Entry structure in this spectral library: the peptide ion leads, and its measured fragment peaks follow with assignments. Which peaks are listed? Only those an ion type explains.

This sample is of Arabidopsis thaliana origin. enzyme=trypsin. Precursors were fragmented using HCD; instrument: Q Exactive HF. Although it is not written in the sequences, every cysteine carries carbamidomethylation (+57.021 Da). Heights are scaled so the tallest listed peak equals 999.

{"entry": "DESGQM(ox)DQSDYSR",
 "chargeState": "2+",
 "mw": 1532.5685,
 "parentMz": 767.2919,
 "ms2": [[217.082, 999, "a2"], [245.077, 614, "b2"], [262.150, 569, "y2"], [273.120, 298, "int(SGQ)"], [425.214, 530, "y3"], [627.273, 583, "y5"], [755.334, 406, "y6"], [870.351, 394, "y7"], [1017.402, 391, "y8"]]}
Conf.: 99%

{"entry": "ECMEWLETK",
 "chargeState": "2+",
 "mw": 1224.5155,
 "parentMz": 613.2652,
 "ms2": [[102.055, 124, "a1"], [104.053, 274, "immonium M"], [129.102, 151, "y1-18"], [130.086, 105, "y1-17"], [133.043, 42, "immonium C(cam)"], [147.113, 219, "y1"], [159.092, 136, "immonium W"], [230.150, 75, "y2-18"], [233.094, 51, "int(ME-28)"], [243.133, 89, "int(LE)"], [248.160, 688, "y2"], [261.090, 492, "int(ME)"], [262.088, 122, "a2"], [264.082, 42, "int(CM-28)"], [272.070, 999, "b2-18"], [272.174, 44, "int(WL-28)"], [288.135, 46, "int(EW-28)"], [290.081, 357, "b2"], [292.078, 43, "int(CM)"], [300.170, 73, "int(WL)"], [316.129, 92, "int(EW)"], [359.192, 432, "y3-18"], [377.203, 404, "y3"], [403.110, 356, "b3-18"], [421.121, 76, "b3"], [429.213, 98, "int(EWL)"], [447.168, 129, "int(MEW)"], [490.287, 541, "y4"], [532.154, 225, "b4-18"], [560.251, 46, "int(MEWL)"], [676.366, 759, "y5"], [718.231, 133, "b5-18"], [787.398, 157, "y6-18"], [805.409, 512, "y6"], [918.446, 45, "y7-18"], [936.450, 567, "y7"], [1096.479, 42, "y8"]]}
Conf.: 99%

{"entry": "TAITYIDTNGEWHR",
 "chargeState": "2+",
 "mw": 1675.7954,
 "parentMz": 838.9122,
 "ms2": [[110.072, 31, "immonium H"], [136.076, 177, "immonium Y"], [145.097, 115, "a2"], [173.092, 396, "b2"], [175.119, 226, "y1"], [215.139, 137, "int(IT)"], [237.124, 80, "int(TY-28)"], [247.108, 999, "int(TY-18)"], [265.118, 198, "int(TY)"], [286.176, 289, "b3"], [312.178, 88, "y2"], [360.192, 67, "int(ITY-18)"], [369.213, 218, "b4-18"], [378.202, 29, "int(ITY)"], [387.225, 220, "b4"], [498.258, 99, "y3"], [532.276, 210, "b5-18"], [550.290, 114, "b5"], [564.264, 32, "y9^2"], [645.798, 65, "y10^2"], [684.319, 135, "y5"], [696.323, 117, "y11^2"], [752.872, 55, "y12^2"], [830.391, 70, "prec-17^2"], [899.411, 300, "y7"], [997.417, 31, "y8-17"], [1014.438, 544, "y8"], [1127.523, 519, "y9"], [1290.587, 305, "y10"], [1391.635, 294, "y11"]]}
Conf.: 90%